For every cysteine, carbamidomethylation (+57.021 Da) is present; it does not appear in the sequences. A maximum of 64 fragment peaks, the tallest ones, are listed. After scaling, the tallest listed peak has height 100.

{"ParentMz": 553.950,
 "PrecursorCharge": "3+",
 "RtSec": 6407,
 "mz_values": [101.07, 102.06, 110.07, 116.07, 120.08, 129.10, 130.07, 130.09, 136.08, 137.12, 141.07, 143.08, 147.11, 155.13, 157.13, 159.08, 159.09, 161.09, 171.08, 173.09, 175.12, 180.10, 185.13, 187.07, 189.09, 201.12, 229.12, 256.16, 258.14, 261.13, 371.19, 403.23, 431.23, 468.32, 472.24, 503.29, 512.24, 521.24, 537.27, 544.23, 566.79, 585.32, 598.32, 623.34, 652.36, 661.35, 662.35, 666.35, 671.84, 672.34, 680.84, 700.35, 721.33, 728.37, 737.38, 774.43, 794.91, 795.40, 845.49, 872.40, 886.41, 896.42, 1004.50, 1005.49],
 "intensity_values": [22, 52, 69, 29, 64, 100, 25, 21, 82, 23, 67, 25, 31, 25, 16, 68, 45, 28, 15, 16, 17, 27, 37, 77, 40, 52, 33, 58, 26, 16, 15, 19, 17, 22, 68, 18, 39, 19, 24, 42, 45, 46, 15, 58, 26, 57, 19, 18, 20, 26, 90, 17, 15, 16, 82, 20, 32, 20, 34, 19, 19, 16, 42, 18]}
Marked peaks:
* 102.06 = immonium E
* 129.10 = y_1-H2O
* 130.09 = y_1-NH3
* 147.11 = y_1
* 159.08 = a_2
* 187.07 = b_2
* 258.14 = y_2-H2O
* 472.24 = internal-DLKD
* 566.79 = y_10++
* 623.34 = y_11++
* 661.35 = y_6
* 671.84 = y_12-H2O++
* 672.34 = y_12-NH3++
* 680.84 = y_12++
* 774.43 = y_7
* 794.91 = y_14++
* 886.41 = b_8
* 1004.50 = y_9
Top hit: ADIDLKDDLGNTLEK, probability 0.90
Formula: C70H118N18O28 | Backbone bonds with an ion: 9 of 14 | Measured neutral mass: 1658.828 Da

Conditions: Origin (species): Homo sapiens. Spectra were acquired by HCD fragmentation.